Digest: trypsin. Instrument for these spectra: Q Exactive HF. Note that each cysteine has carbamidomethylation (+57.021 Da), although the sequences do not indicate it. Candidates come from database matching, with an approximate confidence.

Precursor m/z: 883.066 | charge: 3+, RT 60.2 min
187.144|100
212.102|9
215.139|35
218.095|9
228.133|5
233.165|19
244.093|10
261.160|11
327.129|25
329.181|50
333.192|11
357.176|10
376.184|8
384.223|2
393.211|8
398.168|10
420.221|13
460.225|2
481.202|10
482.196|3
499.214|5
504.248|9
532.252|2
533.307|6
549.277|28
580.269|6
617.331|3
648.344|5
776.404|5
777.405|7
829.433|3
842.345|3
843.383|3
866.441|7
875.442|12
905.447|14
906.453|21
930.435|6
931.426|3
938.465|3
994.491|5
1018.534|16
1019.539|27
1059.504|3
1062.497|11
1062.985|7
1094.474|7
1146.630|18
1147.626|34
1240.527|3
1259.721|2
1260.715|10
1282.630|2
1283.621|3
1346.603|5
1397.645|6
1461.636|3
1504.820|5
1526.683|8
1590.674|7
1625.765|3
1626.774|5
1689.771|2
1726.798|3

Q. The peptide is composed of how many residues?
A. Number of residues: 22.

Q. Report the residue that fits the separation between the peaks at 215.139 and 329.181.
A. A residue mass of 114.043, that of asparagine (N), matches the observed gap of 114.042.

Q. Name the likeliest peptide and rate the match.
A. TINMPNDATVEDCKQSYM(+15.99)LSWK (high)

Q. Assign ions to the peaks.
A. 187.144 -> a2; 329.181 -> b3; 215.139 -> b2; 327.129 -> int(PND); 420.221 -> y3; 333.192 -> y2; 398.168 -> int(PNDA); 1526.683 -> y12-64; 1094.474 -> y18^2; 1590.674 -> y12; 866.441 -> y7-64; 930.435 -> y7; 533.307 -> y4; 1397.645 -> y11-64; 994.491 -> y8-64; 499.214 -> int(PNDAT); 1346.603 -> y10; 1626.774 -> y13-64 13C; 931.426 -> y15^2; 1625.765 -> y13-64; 1461.636 -> y11; 1726.798 -> y14-64; 460.225 -> b4; 1689.771 -> y13; 1282.630 -> y10-64

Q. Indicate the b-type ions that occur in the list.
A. b2, b3 and b4.

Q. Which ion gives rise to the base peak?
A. The annotation at m/z 187.144 is a2, which stands for the first 2 residues (TI), charge 1+, minus CO.